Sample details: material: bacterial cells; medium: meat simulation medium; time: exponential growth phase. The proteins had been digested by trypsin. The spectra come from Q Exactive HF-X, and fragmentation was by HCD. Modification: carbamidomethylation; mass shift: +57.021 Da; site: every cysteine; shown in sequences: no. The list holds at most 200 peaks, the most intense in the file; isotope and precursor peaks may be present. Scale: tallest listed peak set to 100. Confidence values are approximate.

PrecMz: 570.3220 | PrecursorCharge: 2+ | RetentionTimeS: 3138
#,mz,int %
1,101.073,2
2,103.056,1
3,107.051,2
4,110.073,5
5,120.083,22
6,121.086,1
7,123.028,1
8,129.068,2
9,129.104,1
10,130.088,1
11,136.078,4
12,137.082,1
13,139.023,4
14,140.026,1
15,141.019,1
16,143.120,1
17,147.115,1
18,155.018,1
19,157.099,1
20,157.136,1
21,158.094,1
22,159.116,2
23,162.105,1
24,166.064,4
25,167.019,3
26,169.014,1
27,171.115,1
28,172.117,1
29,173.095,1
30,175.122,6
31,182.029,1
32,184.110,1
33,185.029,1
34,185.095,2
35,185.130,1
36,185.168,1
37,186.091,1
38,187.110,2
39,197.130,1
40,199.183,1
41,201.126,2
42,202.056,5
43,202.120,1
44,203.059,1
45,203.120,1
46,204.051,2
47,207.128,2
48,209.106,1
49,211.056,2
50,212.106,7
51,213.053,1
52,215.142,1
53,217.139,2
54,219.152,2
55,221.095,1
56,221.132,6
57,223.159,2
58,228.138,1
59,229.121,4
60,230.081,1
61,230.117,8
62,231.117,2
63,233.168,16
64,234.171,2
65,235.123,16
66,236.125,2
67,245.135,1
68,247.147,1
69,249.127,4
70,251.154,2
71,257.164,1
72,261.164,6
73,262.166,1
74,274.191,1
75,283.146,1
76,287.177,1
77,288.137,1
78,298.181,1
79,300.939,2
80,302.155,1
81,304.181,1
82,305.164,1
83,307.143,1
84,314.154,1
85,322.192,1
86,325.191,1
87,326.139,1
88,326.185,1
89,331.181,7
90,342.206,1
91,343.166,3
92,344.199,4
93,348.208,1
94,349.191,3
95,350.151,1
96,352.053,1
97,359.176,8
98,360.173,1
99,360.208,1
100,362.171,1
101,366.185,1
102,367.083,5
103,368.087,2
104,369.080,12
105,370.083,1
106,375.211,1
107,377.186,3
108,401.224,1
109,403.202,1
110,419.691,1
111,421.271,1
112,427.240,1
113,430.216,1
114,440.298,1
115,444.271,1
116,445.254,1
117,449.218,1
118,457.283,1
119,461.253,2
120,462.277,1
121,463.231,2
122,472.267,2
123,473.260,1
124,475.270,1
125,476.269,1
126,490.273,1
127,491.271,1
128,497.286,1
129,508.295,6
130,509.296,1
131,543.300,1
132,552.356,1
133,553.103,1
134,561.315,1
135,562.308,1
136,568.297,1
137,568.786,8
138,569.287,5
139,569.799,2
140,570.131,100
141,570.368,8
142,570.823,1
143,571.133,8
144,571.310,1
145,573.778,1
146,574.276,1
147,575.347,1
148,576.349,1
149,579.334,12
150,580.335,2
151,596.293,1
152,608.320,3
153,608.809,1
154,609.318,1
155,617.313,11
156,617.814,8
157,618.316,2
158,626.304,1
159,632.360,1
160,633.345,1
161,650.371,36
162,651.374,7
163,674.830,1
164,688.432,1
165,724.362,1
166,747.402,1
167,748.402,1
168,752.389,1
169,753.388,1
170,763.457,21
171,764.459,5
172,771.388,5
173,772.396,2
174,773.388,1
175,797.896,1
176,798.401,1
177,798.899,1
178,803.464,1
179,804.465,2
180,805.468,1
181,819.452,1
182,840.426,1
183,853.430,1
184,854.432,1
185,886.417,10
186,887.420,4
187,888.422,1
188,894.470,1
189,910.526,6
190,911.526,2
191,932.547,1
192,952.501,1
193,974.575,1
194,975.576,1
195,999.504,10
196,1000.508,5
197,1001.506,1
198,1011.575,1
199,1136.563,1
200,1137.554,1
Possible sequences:
- GATFIAASFVR - 0.99
Mods: none; Molecular formula: C53H82N14O14; Monoisotopic mass: 1138.6135 Da; Intensity explained: 28%; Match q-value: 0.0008; Protein: Pyruvate kinase (pyk, A0A1D2LXA8); Location: 186-196; Precursor neutral mass: 1138.629 Da
Marked peaks: 175.122 (y1+), 274.191 (y2+), 508.295 (y4+), 579.334 (y5+), 650.371 (y6+), 763.457 (y7+), 910.526 (y8+), 1011.575 (y9+), 129.068 (b2+), 230.117 (b3+), 377.186 (b4+), 490.273 (b5+), 158.094 (y1-NH3+), 257.164 (y2-NH3+), 562.308 (y5-NH3+), 633.345 (y6-NH3+), 497.286 (y9-H2O++), 212.106 (b3-H2O+), 359.176 (b4-H2O+), 543.300 (b6-H2O+), 101.073 (a2+), 202.120 (a3+), 349.191 (a4+), 462.277 (a5+), 561.315 (prec-H2O++), 120.083 (imm. F), 121.086 (imm. F 13C), 509.296 (y4+ 13C), 580.335 (y5+ 13C), 651.374 (y6+ 13C), 764.459 (y7+ 13C), 911.526 (y8+ 13C)